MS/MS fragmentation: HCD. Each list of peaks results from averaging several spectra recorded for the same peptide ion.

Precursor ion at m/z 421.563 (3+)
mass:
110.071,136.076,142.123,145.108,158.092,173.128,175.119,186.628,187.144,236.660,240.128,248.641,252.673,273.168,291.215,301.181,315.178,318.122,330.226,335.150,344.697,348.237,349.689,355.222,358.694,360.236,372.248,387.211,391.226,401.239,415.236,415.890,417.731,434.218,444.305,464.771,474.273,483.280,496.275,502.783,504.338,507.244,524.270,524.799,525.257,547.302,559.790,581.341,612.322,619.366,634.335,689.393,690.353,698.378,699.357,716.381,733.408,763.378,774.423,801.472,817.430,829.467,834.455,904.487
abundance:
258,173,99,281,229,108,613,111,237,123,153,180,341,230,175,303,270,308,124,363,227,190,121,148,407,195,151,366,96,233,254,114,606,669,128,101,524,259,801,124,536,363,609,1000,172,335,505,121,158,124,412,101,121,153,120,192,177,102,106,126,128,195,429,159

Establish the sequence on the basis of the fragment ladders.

The precursor m/z of 421.563 at charge 3+ translates to a neutral mass of 1261.667 Da.

y ions: C-terminus first, starting mass water plus a proton (19.018):
y1 175.119: +156.101 = R
y? 335.150: +160.031 = a gap consistent with C + G
y? 434.218: +99.068 = V
y? 547.302: +113.084 = L/I
y? 634.335: +87.033 = S
y? 763.378: +129.043 = E
MH+ minus the last y ion: 499.30 = a stretch of undetermined residues

The b series is read from the N-terminus and starts from a proton (1.007):
b2 372.248: +371.241 = a gap consistent with A + R, or L/I + N, or Q + V, after taking off the terminal +144.10
b? 716.381: +344.133 = a stretch of undetermined residues
b? 829.467: +113.086 = L/I
Going from the last b ion to the whole peptide (MH+ minus water): 415.20 = a stretch of undetermined residues

b 372.248 plus y 763.378 differs from the neutral mass plus two protons by 128.06 = Q

Partial sequence: [371.241 Da]QESLV[160.031 Da]R. Leu and Ile weigh the same, so both are written L.

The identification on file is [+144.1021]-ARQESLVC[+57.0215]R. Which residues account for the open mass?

371.241: [+144.1021]-AR, 371.240 by calculation
160.031: C[+57.0215], 160.031 by calculation
Whole peptide: calculated 1261.668 Da, measured 1261.667.

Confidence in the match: high
Ions assigned:
- intact tag, 145.108
- y(1)-NH3, 158.092
- y(1), 175.119
- b(2)^2, 186.628
- b(4)^2, 315.178
- y(2)-NH3, 318.122
- y(2), 335.150
- b(5)-H2O^2, 349.689
- b(2)-NH3, 355.222
- b(5)^2, 358.694
- b(2), 372.248
- b(6)^2, 415.236
- parent-NH3^3, 415.890
- y(3), 434.218
- b(7)^2, 464.771
- b(3)-NH3, 483.280
- y(8)^2, 524.270
- y(4), 547.302
- b(4)-NH3, 612.322
- y(5), 634.335
- b(5)-H2O, 698.378
- b(5)-NH3, 699.357
- b(5), 716.381
- y(6), 763.378
- a(6), 801.472
- b(6), 829.467